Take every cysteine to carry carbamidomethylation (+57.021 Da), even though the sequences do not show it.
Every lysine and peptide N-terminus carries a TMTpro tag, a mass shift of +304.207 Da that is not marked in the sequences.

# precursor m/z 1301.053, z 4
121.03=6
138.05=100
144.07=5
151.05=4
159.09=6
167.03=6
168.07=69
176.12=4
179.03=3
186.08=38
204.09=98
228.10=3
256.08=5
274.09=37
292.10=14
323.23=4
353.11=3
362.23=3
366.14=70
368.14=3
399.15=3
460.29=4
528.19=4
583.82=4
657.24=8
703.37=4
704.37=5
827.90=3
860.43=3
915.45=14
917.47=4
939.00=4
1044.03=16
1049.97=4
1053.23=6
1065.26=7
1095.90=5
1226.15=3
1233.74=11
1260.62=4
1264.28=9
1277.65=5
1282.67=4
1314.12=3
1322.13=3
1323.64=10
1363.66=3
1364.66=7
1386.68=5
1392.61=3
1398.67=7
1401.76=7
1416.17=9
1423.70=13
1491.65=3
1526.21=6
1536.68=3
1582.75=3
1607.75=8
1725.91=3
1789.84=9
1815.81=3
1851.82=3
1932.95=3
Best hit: GLTFQQNASSMCVPDQDTAIR, glycosylated (about 2556 Da of glycan, composition uncertain), taking the precursor as the M+2 isotope peak
Posterior probability: 0.90
Labelled peaks:
ion	m/z
y4	460.29
y6	703.37
y8	915.45
y12	1392.61
b1	362.23
ox HexNAc fragment	138.05
ox HexNAc fragment	144.07
ox HexNAc-2H2O	168.07
ox HexNAc-H2O	186.08
ox HexNAc	204.09
ox HexHexNAc	366.14
ox Hex2HexNAc	528.19
Y0^2+	1322.13
Y1^2+	1423.70

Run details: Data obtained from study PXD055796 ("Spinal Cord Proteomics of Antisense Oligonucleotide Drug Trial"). Sample source (organism): Homo sapiens. Recorded for this sample: run type: fraction series; material: spinal cord tissue; extract: high-pH reversed-phase peptide fraction; fraction: 55. Proteolytic enzyme: trypsin. Precursors were fragmented using HCD; instrument: Orbitrap Astral.